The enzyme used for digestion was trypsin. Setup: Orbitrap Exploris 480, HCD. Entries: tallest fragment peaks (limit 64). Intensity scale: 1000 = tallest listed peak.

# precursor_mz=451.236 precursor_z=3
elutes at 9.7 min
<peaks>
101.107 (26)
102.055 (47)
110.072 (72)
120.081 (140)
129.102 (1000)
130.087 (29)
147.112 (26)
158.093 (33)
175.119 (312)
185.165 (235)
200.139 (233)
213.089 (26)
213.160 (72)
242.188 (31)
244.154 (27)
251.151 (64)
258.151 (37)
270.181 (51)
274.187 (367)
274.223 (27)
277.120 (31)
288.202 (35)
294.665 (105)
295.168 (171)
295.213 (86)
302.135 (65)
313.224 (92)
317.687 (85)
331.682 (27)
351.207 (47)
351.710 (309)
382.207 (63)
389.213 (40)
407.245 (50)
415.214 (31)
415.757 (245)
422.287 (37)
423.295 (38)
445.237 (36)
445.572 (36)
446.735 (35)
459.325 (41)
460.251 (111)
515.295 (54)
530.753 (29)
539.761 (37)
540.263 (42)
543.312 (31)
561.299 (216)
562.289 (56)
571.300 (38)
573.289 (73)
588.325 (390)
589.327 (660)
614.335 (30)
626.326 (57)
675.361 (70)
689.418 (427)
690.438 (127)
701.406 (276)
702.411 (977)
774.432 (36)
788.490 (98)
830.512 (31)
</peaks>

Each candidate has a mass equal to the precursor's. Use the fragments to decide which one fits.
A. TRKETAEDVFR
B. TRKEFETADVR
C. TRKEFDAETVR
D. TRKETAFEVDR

Which one? B, TRKEFETADVR. Matched b and y fragment ions: 3 for A, 9 for B, 6 for C and 4 for D.

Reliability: high, 99%
Peak labels: {"y1 +R": 175.119, "y2 +V": 274.187, "y3 +D": 389.213, "y4 +A": 460.251, "y5 +T": 561.299, "b4": 515.295, "b5 2+ +F": 331.682, "b7 2+ +ET": 446.735, "b9 2+ +AD": 539.761, "y1-NH3": 158.093, "b9-H2O 2+": 530.753, "parent-H2O 3+": 445.237, "immonium K": 101.107, "immonium E": 102.055, "immonium F": 120.081, "parent-H2O 3+ isotope": 445.572, "b9 2+ isotope": 540.263}